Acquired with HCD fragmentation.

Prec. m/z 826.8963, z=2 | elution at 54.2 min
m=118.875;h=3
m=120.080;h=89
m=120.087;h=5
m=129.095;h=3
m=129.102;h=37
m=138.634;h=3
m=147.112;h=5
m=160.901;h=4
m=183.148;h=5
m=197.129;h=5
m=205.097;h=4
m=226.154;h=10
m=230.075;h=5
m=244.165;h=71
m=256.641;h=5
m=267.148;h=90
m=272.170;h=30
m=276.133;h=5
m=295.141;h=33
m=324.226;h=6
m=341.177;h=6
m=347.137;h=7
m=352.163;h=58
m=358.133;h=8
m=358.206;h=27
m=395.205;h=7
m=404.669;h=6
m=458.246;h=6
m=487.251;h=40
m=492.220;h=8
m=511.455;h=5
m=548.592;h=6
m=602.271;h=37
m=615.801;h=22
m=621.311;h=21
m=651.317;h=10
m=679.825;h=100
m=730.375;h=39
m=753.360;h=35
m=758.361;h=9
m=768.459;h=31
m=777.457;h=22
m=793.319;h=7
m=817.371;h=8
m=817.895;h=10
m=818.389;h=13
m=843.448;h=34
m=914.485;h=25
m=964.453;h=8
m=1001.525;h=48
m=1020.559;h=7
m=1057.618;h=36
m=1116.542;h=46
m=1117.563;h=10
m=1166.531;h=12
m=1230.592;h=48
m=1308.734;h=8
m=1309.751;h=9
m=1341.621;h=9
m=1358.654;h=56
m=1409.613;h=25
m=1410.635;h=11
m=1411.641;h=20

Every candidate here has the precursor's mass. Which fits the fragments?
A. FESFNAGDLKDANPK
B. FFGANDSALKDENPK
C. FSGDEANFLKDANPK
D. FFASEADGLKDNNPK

Result: B, FFGANDSALKDENPK. Looking at matched b and y ions, we get 5 for A, 20 for B, 5 for C and 8 for D.

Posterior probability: 99%
Explained peaks: y1 at 147.112 | y2 at 244.165 | y3 at 358.206 | y4 at 487.251 | y5 at 602.271 | y6 at 730.375 | y7 at 843.448 | y8 at 914.485 | y9 at 1001.525 | y10 at 1116.542 | y11 at 1230.592 | y11^2 at 615.801 | y12^2 at 651.317 | y13 at 1358.654 | y13^2 at 679.825 | y14^2 at 753.360 | b2 at 295.141 | b3 at 352.163 | b11 at 1166.531 | b13 at 1409.613 | y1-H2O at 129.102 | y2-H2O at 226.154 | y3-NH3 at 341.177 | y13-NH3 at 1341.621 | b8-NH3 at 793.319 | a2 at 267.148 | p-H2O^2 at 817.895 | p-NH3^2 at 818.389 | internal FG at 205.097 | internal ND at 230.075 | internal FGA at 276.133 | internal GAND at 358.133 | Imm-F at 120.080